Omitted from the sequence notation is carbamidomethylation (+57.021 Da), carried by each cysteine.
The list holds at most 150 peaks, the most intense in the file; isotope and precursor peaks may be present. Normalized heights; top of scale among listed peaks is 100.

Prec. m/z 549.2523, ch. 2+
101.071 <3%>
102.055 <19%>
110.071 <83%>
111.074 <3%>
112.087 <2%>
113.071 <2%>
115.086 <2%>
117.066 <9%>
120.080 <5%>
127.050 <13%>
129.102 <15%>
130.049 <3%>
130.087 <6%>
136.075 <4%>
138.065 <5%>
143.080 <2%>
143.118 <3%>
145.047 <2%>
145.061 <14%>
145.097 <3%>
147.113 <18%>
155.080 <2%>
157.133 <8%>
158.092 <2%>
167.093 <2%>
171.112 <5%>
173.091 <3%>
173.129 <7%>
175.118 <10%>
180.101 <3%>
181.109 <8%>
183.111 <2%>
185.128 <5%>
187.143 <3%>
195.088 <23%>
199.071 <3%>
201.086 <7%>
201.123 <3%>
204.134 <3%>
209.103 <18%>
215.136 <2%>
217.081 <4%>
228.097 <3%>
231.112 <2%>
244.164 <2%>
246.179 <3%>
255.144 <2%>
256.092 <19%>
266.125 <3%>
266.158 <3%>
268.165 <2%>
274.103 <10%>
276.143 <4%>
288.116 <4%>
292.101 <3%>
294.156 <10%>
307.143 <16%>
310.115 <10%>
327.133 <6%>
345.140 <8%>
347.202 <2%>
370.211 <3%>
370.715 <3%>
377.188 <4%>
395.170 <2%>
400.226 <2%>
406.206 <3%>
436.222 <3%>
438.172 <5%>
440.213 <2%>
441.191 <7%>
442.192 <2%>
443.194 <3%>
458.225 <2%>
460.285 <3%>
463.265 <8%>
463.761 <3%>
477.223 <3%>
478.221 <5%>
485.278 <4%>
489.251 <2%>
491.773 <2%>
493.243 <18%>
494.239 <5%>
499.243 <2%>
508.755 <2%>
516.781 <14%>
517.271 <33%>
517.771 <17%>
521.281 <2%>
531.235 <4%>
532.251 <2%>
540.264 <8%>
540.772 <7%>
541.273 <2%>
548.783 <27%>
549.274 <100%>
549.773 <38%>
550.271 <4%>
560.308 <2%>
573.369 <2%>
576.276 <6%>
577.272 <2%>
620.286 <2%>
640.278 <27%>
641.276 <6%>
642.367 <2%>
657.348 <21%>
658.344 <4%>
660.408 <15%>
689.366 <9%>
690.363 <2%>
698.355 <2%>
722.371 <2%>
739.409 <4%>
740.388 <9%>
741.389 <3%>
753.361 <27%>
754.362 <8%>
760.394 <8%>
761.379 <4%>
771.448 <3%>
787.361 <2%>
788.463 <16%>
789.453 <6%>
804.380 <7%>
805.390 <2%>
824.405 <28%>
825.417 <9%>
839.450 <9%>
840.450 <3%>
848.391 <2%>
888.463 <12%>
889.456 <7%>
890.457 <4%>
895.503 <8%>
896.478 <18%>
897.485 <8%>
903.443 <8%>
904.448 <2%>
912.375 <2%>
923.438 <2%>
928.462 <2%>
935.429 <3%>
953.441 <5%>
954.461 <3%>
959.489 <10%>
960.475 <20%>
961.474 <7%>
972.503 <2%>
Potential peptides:
- GSEALM[Oxidation]SVCK (confidence 99%)
Modified residues: oxidation on M6
Precursor mass error: +0.7 ppm
Share of listed intensity explained: 25%
Backbone bonds with an ion: 7 of 9
Precursor neutral mass: 1096.490 Da
Annotated peaks:
y1+	147.113
y2+	307.143
y4+	493.243
y5+	640.278
y6+	753.361
y6++	377.188
y7+	824.405
y8+	953.441
y8++	477.223
b2+	145.061
b3+	274.103
b4+	345.140
b5+	458.225
y1-H2O+	129.102
y1-NH3+	130.087
y5-CH4SO+	576.276
y6-CH4SO+	689.366
y8-H2O+	935.429
b2-H2O+	127.050
b3-H2O+	256.092
b5-H2O+	440.213
a2+	117.066
SEA internal	288.116
imm(E)	102.055
y5+ isotope	641.276
y6+ isotope	754.362
Likely also present: DGHQSLLATR (2+), giving y1+ 175.118, b3+ 310.115, y3+ 347.202, b4+ 438.172, y4+ 460.285, y5+ 573.369, y7+ 788.463

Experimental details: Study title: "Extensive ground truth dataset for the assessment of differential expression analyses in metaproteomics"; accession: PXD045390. The digest was prepared with trypsin. Instrument: Orbitrap Exploris 480; fragmentation: HCD.